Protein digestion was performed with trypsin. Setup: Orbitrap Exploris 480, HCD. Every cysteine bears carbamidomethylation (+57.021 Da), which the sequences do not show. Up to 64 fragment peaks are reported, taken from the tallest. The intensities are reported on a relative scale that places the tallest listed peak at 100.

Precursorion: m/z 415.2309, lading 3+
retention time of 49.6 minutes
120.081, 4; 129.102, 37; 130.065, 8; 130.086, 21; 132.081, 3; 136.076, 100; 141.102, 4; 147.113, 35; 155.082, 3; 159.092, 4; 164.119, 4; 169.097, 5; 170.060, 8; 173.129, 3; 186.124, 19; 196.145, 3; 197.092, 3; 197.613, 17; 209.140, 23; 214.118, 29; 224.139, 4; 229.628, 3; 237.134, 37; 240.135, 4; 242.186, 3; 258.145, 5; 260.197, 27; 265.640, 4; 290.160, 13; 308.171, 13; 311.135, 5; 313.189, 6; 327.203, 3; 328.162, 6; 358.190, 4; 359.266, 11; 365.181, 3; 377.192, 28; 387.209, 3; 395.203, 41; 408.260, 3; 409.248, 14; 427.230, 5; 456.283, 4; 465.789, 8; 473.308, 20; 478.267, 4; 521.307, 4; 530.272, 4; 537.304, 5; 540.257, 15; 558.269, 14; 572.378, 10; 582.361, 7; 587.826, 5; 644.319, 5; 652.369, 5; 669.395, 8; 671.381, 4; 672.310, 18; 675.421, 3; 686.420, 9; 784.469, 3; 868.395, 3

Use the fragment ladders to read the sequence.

From precursor m/z 415.2309 and charge 3+, the neutral mass comes to 1242.671 Da.

y series, reading in from the C-terminus, initial value water plus a proton (19.018):
y1 147.113: +128.095 = K
y2 260.197: +113.084 = L/I
y3 359.266: +99.069 = V
y4 473.308: +114.042 = N
y5 572.378: +99.070 = V
y6 686.420: +114.042 = N
Intact peptide (MH+) less the final y ion: 557.26 = a gap that this step does not resolve

b series from the N-terminal end, starting value H+ (1.007):
b2 237.134: +236.127 = maybe H + V; order not shown
b3 308.171: +71.037 = A
b4 395.203: +87.032 = S
b5 558.269: +163.066 = Y
b6 672.310: +114.041 = N

From these steps alone: [236.127 Da]ASYNVNVLK. Each L may be isoleucine.

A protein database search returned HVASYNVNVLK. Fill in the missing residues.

236.127 Da is HV, whose residues add up to 236.127.
Calculated mass 1242.672 Da; observed 1242.671 Da.

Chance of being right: 99%
Annotation:
  147.113 y1
  260.197 y2
  359.266 y3
  473.308 y4
  572.378 y5
  686.420 y6
  237.134 b2
  308.171 b3
  395.203 b4
  558.269 b5
  672.310 b6
  129.102 y1-H2O
  130.086 y1-NH3
  242.186 y2-H2O
  456.283 y4-NH3
  669.395 y6-NH3
  290.160 b3-H2O
  377.192 b4-H2O
  540.257 b5-H2O
  868.395 b8-NH3
  209.140 a2
  530.272 a5
  644.319 a6
  186.124 int NV-CO
  214.118 int NV
  240.135 int VAS-H2O
  258.145 int VAS
  313.189 int VNV
  327.203 int NVL
  328.162 int NVN
  427.230 int NVNV
  136.076 imm(Y)